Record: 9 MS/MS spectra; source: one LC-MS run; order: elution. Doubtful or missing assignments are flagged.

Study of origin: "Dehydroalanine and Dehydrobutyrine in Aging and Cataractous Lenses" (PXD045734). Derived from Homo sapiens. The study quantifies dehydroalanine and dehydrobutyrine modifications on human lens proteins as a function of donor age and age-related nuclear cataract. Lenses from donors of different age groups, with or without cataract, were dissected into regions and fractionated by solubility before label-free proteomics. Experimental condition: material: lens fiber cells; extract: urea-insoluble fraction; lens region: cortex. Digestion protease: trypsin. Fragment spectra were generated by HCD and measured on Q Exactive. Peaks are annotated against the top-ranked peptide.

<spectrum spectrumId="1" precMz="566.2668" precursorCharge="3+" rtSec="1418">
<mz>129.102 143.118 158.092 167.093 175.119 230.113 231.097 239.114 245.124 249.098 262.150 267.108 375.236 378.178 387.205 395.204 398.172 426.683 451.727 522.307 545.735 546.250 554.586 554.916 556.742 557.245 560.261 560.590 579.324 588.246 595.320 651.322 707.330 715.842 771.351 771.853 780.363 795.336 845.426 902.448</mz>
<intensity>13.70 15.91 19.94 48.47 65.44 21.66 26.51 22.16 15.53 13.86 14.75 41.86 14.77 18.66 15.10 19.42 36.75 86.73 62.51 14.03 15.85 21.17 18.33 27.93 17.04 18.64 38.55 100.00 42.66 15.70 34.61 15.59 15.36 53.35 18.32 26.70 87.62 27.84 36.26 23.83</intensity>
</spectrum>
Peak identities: y1-NH3 = 158.092; y1 = 175.119; a2 = 239.114; y2-NH3 = 245.124; b2-H2O = 249.098; y2 = 262.150; b2 = 267.108; y3 = 375.236; y6^2 = 387.205; b6^2 = 398.172; y7^2 = 451.727; y4 = 522.307; prec-H2O^3 = 560.261; prec-NH3^3 = 560.590; y5 = 579.324; b9^2 = 588.246; y10^2 = 651.322; y11-NH3^2 = 707.330; y11^2 = 715.842; y12-H2O^2 = 771.351; y12-NH3^2 = 771.853; y12^2 = 780.363; b6 = 795.336; y7 = 902.448
Interpretation: HEERQDEH[Carbamidomethyl]GFISR
Certainty: 75%
Precursor neutral mass: 1695.779 Da

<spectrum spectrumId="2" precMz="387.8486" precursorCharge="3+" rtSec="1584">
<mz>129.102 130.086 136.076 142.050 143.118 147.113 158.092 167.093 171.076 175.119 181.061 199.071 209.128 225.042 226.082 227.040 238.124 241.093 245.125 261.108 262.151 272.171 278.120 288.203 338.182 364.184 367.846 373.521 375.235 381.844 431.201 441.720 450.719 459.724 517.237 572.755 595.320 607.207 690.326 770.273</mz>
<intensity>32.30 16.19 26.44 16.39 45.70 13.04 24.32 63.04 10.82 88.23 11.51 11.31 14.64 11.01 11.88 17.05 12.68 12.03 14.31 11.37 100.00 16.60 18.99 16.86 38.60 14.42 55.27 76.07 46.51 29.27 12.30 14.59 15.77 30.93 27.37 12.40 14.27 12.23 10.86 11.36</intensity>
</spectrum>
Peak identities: Y immonium = 136.076; y1-NH3 = 158.092; y1 = 175.119; b2-H2O = 226.082; y2-NH3 = 245.125; y2 = 262.151; internal YIS = 364.184; y3 = 375.235; prec-H2O^3 = 381.844; y7-H2O^2 = 450.719; y7^2 = 459.724; y8^2 = 517.237; y5 = 595.320; b5-NH3 = 607.207; b6-NH3 = 770.273
Interpretation: QDEH[Carbamidomethyl]GYISR
Certainty: 55%
Other contenders: QDE[Carbamidomethyl]HGYISR (confidence 15%)
Precursor neutral mass: 1160.524 Da

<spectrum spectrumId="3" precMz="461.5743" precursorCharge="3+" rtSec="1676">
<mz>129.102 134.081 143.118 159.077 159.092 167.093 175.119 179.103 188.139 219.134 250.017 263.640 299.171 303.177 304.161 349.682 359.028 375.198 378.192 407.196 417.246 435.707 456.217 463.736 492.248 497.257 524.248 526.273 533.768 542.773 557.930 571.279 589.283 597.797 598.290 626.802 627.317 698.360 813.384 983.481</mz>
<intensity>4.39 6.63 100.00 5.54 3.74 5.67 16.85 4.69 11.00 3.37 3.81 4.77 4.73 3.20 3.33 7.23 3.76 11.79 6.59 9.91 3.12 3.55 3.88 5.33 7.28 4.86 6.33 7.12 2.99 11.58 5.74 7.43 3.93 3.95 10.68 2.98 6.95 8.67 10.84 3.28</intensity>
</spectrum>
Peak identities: y3 = 375.198; y7^2 = 378.192; y8^2 = 435.707; y9^2 = 492.248; y11^2 = 571.279; y12-NH3^2 = 626.802; y9 = 983.481
Interpretation: IQTGLDATHAERA
Certainty: 75%
Precursor neutral mass: 1381.701 Da

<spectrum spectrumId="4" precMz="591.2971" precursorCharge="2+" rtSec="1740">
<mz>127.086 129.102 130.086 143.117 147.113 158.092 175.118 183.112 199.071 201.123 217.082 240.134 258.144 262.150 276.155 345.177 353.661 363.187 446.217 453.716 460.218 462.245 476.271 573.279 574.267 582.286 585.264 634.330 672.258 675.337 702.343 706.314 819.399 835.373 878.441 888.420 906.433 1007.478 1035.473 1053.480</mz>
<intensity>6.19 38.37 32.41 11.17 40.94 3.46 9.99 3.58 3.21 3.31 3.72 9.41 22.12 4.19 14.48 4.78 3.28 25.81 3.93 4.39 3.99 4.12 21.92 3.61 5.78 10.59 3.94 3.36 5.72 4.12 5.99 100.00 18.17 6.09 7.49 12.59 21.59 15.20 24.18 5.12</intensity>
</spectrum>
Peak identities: y1-H2O = 129.102; y1-NH3 = 130.086; y1 = 147.113; internal IS-H2O = 183.112; internal SE-H2O = 199.071; internal IS = 201.123; internal SE = 217.082; y2-H2O = 258.144; y2 = 276.155; y3-H2O = 345.177; b5^2 = 353.661; y3 = 363.187; b7^2 = 453.716; b3 = 462.245; y4 = 476.271; b4-H2O = 573.279; b4-NH3 = 574.267; prec-H2O^2 = 582.286; b5 = 706.314; b6 = 819.399; a7 = 878.441; b7-H2O = 888.420; b7 = 906.433; a8 = 1007.478; b8 = 1035.473
Interpretation: [Carbamidomethyl]-RTFEDISEK
Certainty: 65%
Precursor neutral mass: 1180.580 Da

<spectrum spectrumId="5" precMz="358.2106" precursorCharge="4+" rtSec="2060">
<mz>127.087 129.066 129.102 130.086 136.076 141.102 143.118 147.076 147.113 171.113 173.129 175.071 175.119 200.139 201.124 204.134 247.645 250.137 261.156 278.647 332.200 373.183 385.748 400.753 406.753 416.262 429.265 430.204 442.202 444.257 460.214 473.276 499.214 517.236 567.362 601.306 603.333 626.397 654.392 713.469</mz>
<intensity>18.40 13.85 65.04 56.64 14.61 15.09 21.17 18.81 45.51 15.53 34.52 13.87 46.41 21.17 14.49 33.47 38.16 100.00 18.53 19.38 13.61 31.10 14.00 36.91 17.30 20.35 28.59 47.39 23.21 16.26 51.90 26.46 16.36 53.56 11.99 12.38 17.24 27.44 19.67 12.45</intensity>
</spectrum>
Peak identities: y1-H2O = 129.102; y1-NH3 = 130.086; y1 = 147.113; y7^2 = 400.753; b3 = 430.204; internal SSLR = 444.257; b4 = 517.236; y6 = 713.469
Interpretation: [Carbamidomethyl]-RTDSLSSLRPIK
Certainty: 30%
Precursor neutral mass: 1428.813 Da

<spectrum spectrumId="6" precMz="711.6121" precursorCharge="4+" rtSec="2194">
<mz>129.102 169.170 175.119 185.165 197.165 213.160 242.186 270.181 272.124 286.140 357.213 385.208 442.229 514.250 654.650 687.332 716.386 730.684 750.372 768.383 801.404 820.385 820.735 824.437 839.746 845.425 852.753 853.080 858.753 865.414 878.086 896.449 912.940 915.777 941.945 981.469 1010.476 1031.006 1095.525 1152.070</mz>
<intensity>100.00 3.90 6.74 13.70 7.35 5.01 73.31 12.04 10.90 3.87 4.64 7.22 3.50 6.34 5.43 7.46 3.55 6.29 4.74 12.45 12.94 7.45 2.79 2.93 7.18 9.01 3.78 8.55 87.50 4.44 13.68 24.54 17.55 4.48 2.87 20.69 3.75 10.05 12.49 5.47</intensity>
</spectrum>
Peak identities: y1 = 175.119; a2 = 185.165; b2 = 213.160; a3 = 242.186; b3 = 270.181; internal D[Carbamidomethyl]V = 272.124; internal D[Carbamidomethyl]VI = 385.208; b4 = 442.229; internal D[Carbamidomethyl]VIE = 514.250; y16^3 = 654.650; y11^2 = 687.332; y6 = 716.386; y18^3 = 730.684; y19^3 = 768.383; y20^3 = 801.404; y13^2 = 820.385; y7 = 845.425; y21^3 = 858.753; y15^2 = 912.940; y16^2 = 981.469; y17^2 = 1031.006; y18^2 = 1095.525; y19^2 = 1152.070
Interpretation: VLGD[Carbamidomethyl]VIEVHGKHEERQDEHGFISR
Certainty: 40%
Other contenders: [Carbamidomethyl]-VLGDVIEVHGKHEERQDEHGFISR (confidence 15%)
Precursor neutral mass: 2842.419 Da

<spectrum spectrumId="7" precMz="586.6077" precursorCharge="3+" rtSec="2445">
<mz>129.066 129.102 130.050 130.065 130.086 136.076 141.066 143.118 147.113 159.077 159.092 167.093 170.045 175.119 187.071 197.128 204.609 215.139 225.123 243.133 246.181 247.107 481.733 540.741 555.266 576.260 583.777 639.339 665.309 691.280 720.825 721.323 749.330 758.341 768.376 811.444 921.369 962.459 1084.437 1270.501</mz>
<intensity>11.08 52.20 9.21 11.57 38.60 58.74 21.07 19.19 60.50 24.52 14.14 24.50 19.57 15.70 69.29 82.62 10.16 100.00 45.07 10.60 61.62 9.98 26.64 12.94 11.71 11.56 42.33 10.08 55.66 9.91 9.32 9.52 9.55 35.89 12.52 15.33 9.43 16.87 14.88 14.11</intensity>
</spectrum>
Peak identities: y1-H2O = 129.102; y1-NH3 = 130.086; Y immonium = 136.076; y1 = 147.113; internal GE-CO = 159.077; internal GE = 187.071; a2 = 215.139; b2-H2O = 225.123; b2 = 243.133; y2 = 246.181; y7^2 = 481.733; y8^2 = 555.266; y9^2 = 583.777; y5 = 639.339; y10^2 = 665.309; y11-H2O^2 = 720.825; y11-NH3^2 = 721.323; y12-H2O^2 = 749.330; y12^2 = 758.341; y6 = 768.376; y7 = 962.459
Interpretation: ELGEYGFH[Carbamidomethyl]EYTEVK
Certainty: 75%
Precursor neutral mass: 1756.801 Da

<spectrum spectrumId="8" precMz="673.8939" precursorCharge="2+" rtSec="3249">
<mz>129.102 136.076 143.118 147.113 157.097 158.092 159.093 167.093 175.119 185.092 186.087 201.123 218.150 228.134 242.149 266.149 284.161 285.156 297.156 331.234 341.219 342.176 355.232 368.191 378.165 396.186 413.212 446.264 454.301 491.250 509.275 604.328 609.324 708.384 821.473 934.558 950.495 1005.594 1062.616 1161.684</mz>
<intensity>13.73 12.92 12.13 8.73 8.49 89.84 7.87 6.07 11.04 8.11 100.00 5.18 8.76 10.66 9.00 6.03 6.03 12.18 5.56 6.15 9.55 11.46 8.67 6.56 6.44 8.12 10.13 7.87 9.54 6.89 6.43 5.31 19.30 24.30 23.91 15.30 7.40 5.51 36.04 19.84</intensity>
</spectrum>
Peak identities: y1-H2O = 129.102; Y immonium = 136.076; y1 = 147.113; internal VG = 157.097; a2 = 158.092; b2 = 186.087; y2-NH3 = 201.123; y2 = 218.150; internal AVG = 228.134; internal GAL = 242.149; b3 = 285.156; y3 = 331.234; internal VGAL = 341.219; b4 = 342.176; internal GALL = 355.232; internal VYD = 378.165; b5 = 413.212; y4 = 446.264; internal LVYD = 491.250; y5 = 609.324; y6 = 708.384; y7 = 821.473; y8 = 934.558; y9 = 1005.594; y10 = 1062.616; y11 = 1161.684
Interpretation: [Carbamidomethyl]-GAVGALLVYDIAK
Certainty: 65%
Precursor neutral mass: 1345.773 Da

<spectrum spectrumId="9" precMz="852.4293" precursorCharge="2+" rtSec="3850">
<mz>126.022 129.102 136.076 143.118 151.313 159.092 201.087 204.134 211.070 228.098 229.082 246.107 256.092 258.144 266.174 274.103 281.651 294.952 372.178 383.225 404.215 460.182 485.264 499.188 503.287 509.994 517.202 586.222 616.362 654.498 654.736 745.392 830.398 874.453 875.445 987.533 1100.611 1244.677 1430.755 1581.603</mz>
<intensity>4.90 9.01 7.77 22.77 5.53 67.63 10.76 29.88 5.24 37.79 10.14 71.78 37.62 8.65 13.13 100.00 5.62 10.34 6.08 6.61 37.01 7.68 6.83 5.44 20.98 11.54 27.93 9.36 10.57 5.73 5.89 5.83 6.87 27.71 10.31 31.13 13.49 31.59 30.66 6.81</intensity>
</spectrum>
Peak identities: y1-H2O = 129.102; W immonium = 159.092; internal AE = 201.087; y2 = 204.134; a2 = 246.107; b2-H2O = 256.092; internal GSL = 258.144; b2 = 274.103; internal LEE = 372.178; y4 = 404.215; b3 = 460.182; y5-H2O = 485.264; b4-H2O = 499.188; y5 = 503.287; b4 = 517.202; b5-H2O = 586.222; y6 = 616.362; b7 = 830.398; y8 = 874.453; y9 = 987.533; y10 = 1100.611; y12 = 1244.677; y13 = 1430.755
Interpretation: [Carbamidomethyl]-SEWGSLLEELVAEGK
Certainty: 55%
Other contenders: SE[Carbamidomethyl]WGSLLEELVAEGK (confidence 20%)
Precursor neutral mass: 1702.844 Da